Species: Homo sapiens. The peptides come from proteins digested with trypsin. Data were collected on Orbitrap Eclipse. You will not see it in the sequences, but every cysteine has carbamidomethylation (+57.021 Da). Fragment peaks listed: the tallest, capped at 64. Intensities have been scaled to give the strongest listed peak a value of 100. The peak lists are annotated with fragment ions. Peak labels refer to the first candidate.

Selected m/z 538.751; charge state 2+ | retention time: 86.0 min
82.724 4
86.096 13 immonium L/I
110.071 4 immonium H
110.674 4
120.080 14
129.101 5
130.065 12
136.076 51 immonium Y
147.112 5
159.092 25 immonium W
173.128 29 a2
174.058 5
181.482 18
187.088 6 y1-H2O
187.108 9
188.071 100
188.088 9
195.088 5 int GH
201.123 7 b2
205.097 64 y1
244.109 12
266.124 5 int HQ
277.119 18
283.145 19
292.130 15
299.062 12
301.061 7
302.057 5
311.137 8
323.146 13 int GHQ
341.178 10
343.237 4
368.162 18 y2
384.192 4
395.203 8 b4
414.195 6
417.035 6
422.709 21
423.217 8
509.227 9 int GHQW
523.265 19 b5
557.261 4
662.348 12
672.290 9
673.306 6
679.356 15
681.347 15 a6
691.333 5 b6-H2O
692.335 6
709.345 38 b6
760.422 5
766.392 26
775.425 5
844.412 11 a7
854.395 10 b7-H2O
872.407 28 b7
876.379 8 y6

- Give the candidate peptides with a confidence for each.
  SIGHQWYW, 0.98

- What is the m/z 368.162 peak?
  m/z 368.162 is due to y2, that is, the last 2 residues (YW), charge 1+.

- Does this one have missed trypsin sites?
  None.